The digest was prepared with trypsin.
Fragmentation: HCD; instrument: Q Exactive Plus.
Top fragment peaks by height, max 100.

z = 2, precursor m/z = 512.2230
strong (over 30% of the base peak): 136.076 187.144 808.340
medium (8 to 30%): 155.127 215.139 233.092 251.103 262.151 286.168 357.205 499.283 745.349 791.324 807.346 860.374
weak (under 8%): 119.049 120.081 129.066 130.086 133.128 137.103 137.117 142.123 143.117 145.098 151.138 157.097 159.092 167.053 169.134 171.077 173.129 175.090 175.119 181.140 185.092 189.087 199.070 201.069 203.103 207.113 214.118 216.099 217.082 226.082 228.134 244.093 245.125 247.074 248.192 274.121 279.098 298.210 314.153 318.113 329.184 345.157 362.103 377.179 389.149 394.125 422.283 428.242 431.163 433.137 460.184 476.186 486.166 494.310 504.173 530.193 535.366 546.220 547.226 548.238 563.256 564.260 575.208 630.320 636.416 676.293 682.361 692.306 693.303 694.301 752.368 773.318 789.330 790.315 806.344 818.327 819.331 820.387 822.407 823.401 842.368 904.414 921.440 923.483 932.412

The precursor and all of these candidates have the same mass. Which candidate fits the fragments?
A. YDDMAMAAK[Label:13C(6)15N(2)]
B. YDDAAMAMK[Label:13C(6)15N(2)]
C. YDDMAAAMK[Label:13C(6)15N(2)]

C, that is, YDDMAAAMK[Label:13C(6)15N(2)]. Number of matched b and y ions: 8 for A, 8 for B and 10 for C.

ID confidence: 99%
Interpreted peaks: 136.076 -> imm Y, 137.117 -> y1-18, 155.127 -> y1, 214.118 -> int AAA, 251.103 -> a2, 274.121 -> int MAA, 279.098 -> b2, 286.168 -> y2, 318.113 -> int DMA, 345.157 -> int MAAA, 357.205 -> y3, 362.103 -> int DDM, 389.149 -> int DMAA, 394.125 -> b3, 428.242 -> y4, 433.137 -> int DDMA, 499.283 -> y5, 630.320 -> y6, 745.349 -> y7, 842.368 -> y8-18, 860.374 -> y8